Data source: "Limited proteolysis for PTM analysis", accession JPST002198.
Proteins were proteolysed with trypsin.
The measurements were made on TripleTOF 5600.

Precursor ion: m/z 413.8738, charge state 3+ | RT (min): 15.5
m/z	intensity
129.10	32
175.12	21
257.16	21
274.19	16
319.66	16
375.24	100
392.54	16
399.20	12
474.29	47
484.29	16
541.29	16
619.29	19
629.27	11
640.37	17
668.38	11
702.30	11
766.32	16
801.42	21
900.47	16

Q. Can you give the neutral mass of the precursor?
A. Computed: 1238.600 Da. Method: (m/z − 1.00728) × 3.

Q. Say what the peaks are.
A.
175.12: y1 +R
274.19: y2 +V
375.24: y3 +T
474.29: y4 +V
619.29: b5
766.32: b6 +M[+15.9949]
257.16: y2-NH3
801.42: y7-CH4SO
392.54: precursor-CH4SO+++

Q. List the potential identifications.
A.
  M[+15.9949]KVDEM[+15.9949]VTVR, probability 99%